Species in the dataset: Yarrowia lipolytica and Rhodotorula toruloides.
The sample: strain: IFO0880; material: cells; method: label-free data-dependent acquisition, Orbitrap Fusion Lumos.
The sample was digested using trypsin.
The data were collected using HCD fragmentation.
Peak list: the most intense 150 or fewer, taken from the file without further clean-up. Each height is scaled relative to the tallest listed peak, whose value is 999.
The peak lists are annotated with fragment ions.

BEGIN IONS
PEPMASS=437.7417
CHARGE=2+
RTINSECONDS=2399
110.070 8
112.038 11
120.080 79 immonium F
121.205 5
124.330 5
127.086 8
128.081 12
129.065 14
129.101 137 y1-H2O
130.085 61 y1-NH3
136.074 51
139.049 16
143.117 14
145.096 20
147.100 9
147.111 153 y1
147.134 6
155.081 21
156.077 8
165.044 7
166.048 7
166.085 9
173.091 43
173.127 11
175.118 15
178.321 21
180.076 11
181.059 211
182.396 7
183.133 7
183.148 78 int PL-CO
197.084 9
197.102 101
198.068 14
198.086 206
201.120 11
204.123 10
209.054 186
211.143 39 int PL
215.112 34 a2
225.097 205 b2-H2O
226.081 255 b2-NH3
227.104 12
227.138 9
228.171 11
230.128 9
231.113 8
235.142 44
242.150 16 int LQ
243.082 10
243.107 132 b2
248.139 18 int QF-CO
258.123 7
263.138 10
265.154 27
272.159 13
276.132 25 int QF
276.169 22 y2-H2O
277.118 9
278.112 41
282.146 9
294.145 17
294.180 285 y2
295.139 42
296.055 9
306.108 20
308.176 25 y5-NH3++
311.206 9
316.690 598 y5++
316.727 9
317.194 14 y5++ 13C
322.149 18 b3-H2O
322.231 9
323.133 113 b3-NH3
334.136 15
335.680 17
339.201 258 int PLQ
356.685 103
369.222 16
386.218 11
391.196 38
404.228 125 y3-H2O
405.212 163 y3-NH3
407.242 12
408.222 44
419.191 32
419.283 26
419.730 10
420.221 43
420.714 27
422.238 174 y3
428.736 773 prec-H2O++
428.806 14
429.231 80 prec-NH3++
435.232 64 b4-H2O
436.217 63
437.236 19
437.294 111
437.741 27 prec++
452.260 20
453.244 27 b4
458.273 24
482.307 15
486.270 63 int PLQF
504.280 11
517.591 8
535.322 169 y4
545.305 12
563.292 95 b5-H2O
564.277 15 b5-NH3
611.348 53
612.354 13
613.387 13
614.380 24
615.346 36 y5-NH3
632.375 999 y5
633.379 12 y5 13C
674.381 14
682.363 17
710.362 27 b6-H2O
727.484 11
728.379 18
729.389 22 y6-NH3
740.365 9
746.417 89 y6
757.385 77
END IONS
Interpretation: QNPLQFK [99%]
Modifications: none
Molecular formula: C40H63N11O11
Theoretical neutral mass: 873.4709 Da
Mass error: -2.3 ppm
Intensity explained: 70%
Backbone bonds with an ion: 6 of 6
Species: Rhodotorula toruloides
Measured neutral mass: 873.469 Da